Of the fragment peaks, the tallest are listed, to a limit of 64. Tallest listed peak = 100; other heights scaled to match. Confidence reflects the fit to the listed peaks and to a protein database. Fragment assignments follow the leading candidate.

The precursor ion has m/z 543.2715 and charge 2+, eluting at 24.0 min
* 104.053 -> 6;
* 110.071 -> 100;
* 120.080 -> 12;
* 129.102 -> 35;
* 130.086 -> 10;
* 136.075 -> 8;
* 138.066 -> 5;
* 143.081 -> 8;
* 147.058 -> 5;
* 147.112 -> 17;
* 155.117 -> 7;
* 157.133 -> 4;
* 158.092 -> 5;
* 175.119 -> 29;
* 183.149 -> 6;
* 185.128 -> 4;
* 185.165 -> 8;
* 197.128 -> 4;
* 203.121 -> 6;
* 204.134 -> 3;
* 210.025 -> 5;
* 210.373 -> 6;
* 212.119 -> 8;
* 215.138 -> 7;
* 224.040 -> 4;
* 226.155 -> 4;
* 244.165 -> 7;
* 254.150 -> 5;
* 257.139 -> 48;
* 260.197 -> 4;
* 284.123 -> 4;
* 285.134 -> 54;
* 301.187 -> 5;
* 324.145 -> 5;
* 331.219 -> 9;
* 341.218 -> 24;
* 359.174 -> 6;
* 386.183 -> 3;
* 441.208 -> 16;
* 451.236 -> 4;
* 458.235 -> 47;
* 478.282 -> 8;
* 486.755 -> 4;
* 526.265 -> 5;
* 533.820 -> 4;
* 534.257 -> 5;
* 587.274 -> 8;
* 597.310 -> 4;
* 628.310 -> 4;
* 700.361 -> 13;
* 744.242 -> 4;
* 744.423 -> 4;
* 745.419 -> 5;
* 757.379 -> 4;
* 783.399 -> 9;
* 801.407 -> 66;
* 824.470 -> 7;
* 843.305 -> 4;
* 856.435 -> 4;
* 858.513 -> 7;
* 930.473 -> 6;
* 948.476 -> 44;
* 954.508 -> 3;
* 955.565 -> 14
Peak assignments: 110.071 (imm(H)), 801.407 (y7+), 285.134 (b2+), 257.139 (a2+), 458.235 (y4+), 948.476 (y8+), 175.119 (y1+), 441.208 (y4-NH3+), 700.361 (y6+), 120.080 (imm(F)), 783.399 (y7-H2O+), 587.274 (y5+), 215.138 (TI internal), 930.473 (y8-H2O+), 158.092 (y1-NH3+), 284.123 (EPG internal), 197.128 (TI-H2O internal), 628.310 (b5+), 386.183 (b3+)
Assignment: HFTIEPGER, 0.99
Elemental formula: C48H72N14O15 | Measured neutral mass: 1084.528 Da | Order not fixed by the main ion series: P6-E8

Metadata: The digestion used trypsin. MS instrument: Q Exactive HF.